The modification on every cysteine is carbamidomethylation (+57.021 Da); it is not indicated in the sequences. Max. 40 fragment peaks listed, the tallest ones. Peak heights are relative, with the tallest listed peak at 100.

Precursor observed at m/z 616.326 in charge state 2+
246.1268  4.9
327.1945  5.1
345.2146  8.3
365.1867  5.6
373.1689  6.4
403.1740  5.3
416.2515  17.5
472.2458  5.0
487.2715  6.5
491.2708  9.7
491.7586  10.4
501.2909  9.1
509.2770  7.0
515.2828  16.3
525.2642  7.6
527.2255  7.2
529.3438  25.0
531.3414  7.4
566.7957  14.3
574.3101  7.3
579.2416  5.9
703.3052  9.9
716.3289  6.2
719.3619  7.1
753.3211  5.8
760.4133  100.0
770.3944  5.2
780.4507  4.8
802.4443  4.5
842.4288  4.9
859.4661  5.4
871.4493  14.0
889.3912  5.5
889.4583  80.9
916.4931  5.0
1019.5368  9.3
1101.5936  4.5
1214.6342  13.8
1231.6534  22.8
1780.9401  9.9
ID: VDKEACLAGLR (99%)
PTMs: only the fixed ones
Theoretical neutral mass: 1230.6391 Da
Cleavages seen: 5 of 10
From protein: Geranylgeranyl transferase type-1 subunit beta (Pggt1b, Q8BUY9)
Protein positions: 142-152
Species: Mus musculus
Ions assigned:
246.1268  4.9 <none>
327.1945  5.1 <none>
345.2146  8.3 <none>
365.1867  5.6 <none>
373.1689  6.4 <internal DKE>
403.1740  5.3 <none>
416.2515  17.5 <none>
472.2458  5.0 <b4>
487.2715  6.5 <none>
491.2708  9.7 <none>
491.7586  10.4 <none>
501.2909  9.1 <none>
509.2770  7.0 <y9 2+>
515.2828  16.3 <none>
525.2642  7.6 <b5-H2O>
527.2255  7.2 <none>
529.3438  25.0 <y5>
531.3414  7.4 <none>
566.7957  14.3 <y10 2+>
574.3101  7.3 <none>
579.2416  5.9 <none>
703.3052  9.9 <b6>
716.3289  6.2 <none>
719.3619  7.1 <none>
753.3211  5.8 <none>
760.4133  100.0 <y7>
770.3944  5.2 <none>
780.4507  4.8 <none>
802.4443  4.5 <none>
842.4288  4.9 <none>
859.4661  5.4 <none>
871.4493  14.0 <y8-H2O>
889.3912  5.5 <none>
889.4583  80.9 <y8>
916.4931  5.0 <none>
1019.5368  9.3 <none>
1101.5936  4.5 <none>
1214.6342  13.8 <none>
1231.6534  22.8 <prec>
1780.9401  9.9 <none>

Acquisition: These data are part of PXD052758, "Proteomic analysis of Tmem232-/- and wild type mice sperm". Source organism: Mus musculus. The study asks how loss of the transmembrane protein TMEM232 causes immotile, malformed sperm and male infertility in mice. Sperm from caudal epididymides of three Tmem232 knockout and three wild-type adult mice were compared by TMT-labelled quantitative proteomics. Experimental condition: material: sperm from caudal epididymis; time: 8 weeks old; multiplexed genotypes: Tmem232 knockout and wild type. Proteolysis was carried out with trypsin. Mass spectrometer used: timsTOF Pro. The software merged each recognised isotope cluster into one peak at charge 1.